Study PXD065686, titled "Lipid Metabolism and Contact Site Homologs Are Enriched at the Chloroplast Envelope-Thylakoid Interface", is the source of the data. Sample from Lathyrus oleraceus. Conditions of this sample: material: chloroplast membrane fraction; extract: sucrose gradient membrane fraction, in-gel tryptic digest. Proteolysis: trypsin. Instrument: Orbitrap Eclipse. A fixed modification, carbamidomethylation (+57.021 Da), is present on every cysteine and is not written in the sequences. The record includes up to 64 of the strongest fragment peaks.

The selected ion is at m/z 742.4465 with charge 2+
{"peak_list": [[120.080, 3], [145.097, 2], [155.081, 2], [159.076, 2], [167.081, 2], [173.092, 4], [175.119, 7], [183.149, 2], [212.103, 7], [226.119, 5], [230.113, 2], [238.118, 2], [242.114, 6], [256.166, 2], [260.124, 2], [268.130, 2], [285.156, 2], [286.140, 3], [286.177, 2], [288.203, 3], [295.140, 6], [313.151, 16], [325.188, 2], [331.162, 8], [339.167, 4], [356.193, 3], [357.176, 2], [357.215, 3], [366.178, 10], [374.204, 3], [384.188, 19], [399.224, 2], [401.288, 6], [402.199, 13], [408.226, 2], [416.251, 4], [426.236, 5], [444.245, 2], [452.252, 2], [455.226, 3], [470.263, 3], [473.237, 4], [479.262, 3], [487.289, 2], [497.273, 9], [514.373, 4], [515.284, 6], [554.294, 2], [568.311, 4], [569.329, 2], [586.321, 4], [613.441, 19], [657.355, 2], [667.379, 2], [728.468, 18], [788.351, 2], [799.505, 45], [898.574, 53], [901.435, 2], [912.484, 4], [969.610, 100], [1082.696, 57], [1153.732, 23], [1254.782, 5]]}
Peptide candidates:
- ASATAIAVADVLLLR	0.99
PTMs: none
Calculated mass: 1482.8770 Da
Precursor error: +1.0 ppm
Matched intensity: 85%
Organism: Pisum sativum
Precursor neutral mass: 1482.878 Da
Labelled peaks:
y1	175.12
y2	288.20
y3	401.29
y4	514.37
y5	613.44
y6	728.47
y7	799.51
y8	898.57
y9	969.61
y10	1082.70
y11	1153.73
y12	1254.78
b2	159.08
b3	230.11
b4	331.16
b5	402.20
b6	515.28
b7	586.32
b3-H2O	212.10
b4-H2O	313.15
b5-H2O	384.19
b6-H2O	497.27
b7-H2O	568.31
b8-H2O	667.38
a5	374.20
a6	487.29
int(AT-CO)	145.10
int(AT-H2O)	155.08
int(AT)	173.09
int(SAT-H2O)	242.11
int(AIA)	256.17
int(SAT)	260.12
int(VAD)	286.14
int(TAI)	286.18
int(AVAD)	357.18
int(ATAI)	357.22
int(ADVL)	399.22